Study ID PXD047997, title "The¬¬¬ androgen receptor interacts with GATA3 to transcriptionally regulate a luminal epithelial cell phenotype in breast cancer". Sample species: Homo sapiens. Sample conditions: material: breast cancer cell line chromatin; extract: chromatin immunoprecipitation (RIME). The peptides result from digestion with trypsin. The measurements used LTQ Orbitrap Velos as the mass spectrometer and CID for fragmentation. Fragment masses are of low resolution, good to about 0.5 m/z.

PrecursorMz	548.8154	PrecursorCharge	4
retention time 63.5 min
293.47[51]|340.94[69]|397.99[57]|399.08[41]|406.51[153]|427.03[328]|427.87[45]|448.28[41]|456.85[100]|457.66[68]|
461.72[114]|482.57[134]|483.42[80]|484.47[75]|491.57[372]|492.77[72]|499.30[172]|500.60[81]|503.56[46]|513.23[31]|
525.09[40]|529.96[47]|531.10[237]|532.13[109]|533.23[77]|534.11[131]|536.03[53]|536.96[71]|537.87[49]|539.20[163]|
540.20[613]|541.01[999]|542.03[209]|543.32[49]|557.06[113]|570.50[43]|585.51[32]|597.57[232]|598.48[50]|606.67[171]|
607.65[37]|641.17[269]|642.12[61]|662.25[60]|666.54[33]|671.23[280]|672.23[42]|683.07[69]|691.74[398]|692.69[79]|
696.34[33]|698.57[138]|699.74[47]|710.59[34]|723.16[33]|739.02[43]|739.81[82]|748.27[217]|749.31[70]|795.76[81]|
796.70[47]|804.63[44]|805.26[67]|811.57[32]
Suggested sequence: KAANVTLLTSLVEGEAVHLAR
Probability correct: 99%
Chemical formula: C96H166N28O30; Monoisotopic mass: 2191.2325 Da; Neutral mass: 2191.232 Da
Fragment matches: 406.51 (b8²⁺), 427.03 (y8²⁺), 456.85 (b9²⁺), 491.57 (b10-H2O²⁺ or y9²⁺), 499.30 (y14³⁺), 500.60 (b10²⁺), 541.01 (y10²⁺), 557.06 (b11²⁺), 597.57 (y11²⁺ or b12-H2O²⁺), 606.67 (b12²⁺), 641.17 (y12²⁺), 666.54 (y6), 671.23 (b13²⁺), 691.74 (y13²⁺), 698.57 (b7), 699.74 (b7+i), 748.27 (y14²⁺), 811.57 (b8)